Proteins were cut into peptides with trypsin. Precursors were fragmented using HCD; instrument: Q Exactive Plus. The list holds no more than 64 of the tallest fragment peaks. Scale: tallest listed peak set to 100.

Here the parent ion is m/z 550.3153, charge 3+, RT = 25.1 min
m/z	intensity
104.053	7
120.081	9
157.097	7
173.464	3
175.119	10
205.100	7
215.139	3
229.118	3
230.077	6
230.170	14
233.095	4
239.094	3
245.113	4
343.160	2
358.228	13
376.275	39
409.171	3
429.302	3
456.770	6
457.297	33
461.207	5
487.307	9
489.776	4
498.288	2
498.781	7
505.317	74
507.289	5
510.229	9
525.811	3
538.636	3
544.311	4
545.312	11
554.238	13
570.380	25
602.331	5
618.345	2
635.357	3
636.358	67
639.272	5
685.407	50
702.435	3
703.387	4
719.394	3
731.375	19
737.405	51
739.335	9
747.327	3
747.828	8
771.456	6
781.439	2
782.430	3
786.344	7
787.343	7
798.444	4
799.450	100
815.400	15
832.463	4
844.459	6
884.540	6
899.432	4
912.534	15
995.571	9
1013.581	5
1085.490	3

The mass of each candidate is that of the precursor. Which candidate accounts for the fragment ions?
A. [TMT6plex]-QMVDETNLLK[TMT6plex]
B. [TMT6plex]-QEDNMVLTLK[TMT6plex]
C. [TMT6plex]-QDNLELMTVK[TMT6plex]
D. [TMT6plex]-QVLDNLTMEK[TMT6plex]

Select D ([TMT6plex]-QVLDNLTMEK[TMT6plex]).

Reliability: 99%
Ions assigned: 799.450 b5+, 505.317 y2+, 636.358 y3+, 737.405 y4+, 685.407 b4+, 376.275 y1+, 457.297 b2+, 570.380 b3+, 912.534 b6+, 230.170 intact tag, 358.228 b1+, 995.571 b7-H2O+, 487.307 y2-H2O+, 205.100 int(TM-CO), 104.053 immonium M, 771.456 a5+, 230.077 int(DN), 884.540 a6+, 1013.581 b7+, 233.095 int(TM), 544.311 precursor-H2O+++, 719.394 y4-H2O+, 782.430 b5-NH3+, 429.302 a2+, 229.118 int(LD), 215.139 int(LT), 343.160 int(LDN), 618.345 y3-H2O+, 781.439 b5-H2O+